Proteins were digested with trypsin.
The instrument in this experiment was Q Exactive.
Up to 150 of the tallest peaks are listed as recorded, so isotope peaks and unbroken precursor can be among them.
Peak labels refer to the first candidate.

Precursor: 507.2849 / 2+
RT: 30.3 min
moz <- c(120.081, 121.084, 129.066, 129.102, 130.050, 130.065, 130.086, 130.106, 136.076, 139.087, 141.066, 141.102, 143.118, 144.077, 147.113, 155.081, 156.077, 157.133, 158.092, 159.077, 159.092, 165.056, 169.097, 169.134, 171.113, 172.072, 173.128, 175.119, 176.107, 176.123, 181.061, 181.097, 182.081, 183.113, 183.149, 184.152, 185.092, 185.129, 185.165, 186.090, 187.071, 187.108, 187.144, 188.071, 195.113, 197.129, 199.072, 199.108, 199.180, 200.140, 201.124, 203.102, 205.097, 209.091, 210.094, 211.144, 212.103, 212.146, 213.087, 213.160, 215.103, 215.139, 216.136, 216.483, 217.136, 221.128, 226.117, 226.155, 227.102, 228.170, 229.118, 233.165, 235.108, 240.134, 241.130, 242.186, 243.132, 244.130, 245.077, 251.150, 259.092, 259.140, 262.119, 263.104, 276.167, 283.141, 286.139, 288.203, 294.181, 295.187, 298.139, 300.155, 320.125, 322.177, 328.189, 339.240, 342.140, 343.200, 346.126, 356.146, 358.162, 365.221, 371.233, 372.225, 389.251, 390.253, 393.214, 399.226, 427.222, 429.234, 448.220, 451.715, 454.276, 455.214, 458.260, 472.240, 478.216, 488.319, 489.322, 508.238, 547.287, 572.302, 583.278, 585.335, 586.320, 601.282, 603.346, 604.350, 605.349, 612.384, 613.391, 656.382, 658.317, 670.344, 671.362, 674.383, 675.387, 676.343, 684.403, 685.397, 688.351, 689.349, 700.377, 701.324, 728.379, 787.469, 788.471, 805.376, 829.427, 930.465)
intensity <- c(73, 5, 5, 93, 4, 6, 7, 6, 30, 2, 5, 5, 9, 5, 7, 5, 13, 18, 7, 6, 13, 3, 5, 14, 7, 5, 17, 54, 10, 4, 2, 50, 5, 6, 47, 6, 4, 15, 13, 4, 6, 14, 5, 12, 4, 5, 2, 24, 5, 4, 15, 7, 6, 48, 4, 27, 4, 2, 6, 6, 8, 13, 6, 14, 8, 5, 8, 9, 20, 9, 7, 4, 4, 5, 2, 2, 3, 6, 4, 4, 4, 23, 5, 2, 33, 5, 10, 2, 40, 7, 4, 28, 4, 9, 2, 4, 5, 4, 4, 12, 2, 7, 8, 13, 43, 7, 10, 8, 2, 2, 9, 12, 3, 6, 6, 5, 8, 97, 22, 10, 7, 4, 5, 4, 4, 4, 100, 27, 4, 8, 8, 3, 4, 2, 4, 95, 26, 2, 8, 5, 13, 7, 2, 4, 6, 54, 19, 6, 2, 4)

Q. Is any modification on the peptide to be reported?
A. The answer is no.

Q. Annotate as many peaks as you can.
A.
* 603.35 = y5
* 488.32 = y4
* 674.38 = y6
* 787.47 = y7
* 175.12 = y1
* 209.09 = b2-H2O
* 183.15 = internal PL-CO
* 389.25 = y3
* 276.17 = y2
* 300.16 = internal LAD
* 604.35 = y5+i
* 211.14 = internal PL
* 675.39 = y6+i
* 199.11 = a2
* 259.14 = y2-NH3
* 489.32 = y4+i
* 227.10 = b2
* 788.47 = y7+i
* 157.13 = internal LA-CO
* 185.13 = internal LA
* 187.11 = internal DV-CO
* 185.17 = internal VI-CO
* 372.23 = y3-NH3
* 215.14 = internal IT
* 286.14 = internal ADV
* 393.21 = b4-H2O
* 322.18 = b3-H2O
* 399.23 = internal LADV
* 215.10 = internal DV
* 158.09 = y1-NH3
* 390.25 = y3+i
* 213.16 = internal VI
* 184.15 = internal PL-CO+i
* 159.08 = internal AD-CO
* 187.07 = internal AD
* 197.13 = internal IT-H2O
* 187.14 = internal IT-CO
* 585.34 = y5-H2O
* 586.32 = y5-NH3
* 210.09 = b2-H2O+i
* 605.35 = y5+2i
* 176.12 = y1+i
* 212.15 = internal PL+i
* 328.19 = internal DVI
* 429.23 = internal DVIT

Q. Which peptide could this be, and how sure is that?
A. EPLADVITR
Conf.: secure, 99%
Alternatives: none close